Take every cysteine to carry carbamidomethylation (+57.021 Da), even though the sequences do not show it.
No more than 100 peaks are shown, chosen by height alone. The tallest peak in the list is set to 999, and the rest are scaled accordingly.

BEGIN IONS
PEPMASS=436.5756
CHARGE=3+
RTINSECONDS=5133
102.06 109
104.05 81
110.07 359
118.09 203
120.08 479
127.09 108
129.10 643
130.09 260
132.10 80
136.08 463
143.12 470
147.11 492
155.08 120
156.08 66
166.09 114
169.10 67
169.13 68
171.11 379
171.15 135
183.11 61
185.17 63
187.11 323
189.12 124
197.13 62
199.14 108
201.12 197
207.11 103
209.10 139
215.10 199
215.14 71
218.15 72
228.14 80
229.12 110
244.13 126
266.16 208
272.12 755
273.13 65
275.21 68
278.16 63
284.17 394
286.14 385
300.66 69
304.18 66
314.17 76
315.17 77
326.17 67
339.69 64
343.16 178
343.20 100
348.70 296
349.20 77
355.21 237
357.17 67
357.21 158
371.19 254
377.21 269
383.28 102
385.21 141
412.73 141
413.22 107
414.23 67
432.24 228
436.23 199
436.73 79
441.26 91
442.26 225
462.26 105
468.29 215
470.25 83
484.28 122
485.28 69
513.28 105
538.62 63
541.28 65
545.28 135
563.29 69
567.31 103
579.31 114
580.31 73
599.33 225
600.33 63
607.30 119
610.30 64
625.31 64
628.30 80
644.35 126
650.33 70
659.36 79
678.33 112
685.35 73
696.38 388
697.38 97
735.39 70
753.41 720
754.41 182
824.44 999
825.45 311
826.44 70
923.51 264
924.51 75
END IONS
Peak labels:
147.11 y1
284.17 y2
355.21 y3
468.29 y4
599.33 y5
696.38 y6
348.70 y6^2
753.41 y7
377.21 y7^2
824.44 y8
412.73 y8^2
923.51 y9
462.26 y9^2
171.11 b2
286.14 b3
385.21 b4
484.28 b5
129.10 y1-18
130.09 y1-17
266.16 y2-18
143.12 a2
357.21 a4
127.09 int GP-28
155.08 int GP
171.15 int VV-28
187.11 int DV-28
199.14 int VV
209.10 int AH
215.10 int DV
228.14 int VAG
272.12 int GDV
314.17 int DVV
371.19 int GDVV
413.22 int PMLA
104.05 immonium M
110.07 immonium H
273.13 int GDV M+1
349.20 y6^2 M+1
485.28 b5 M+1
754.41 y7 M+1
825.45 y8 M+1
Assignment: IGDVVAGPMLAHK
Confidence: very high, 99%
Modified residues: none | Backbone bonds with an ion: 11 of 12 | Taxon: Homo sapiens | Specificity: one end was not made by the enzyme

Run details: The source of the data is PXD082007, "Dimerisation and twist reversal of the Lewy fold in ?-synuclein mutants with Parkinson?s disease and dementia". Sampled organism(s): Homo sapiens. Sample conditions: material: brain; extract: sarkosyl-insoluble fraction; method: label-free LC-MS/MS, Q Exactive Plus. Digested with trypsin. Dissociation method: HCD.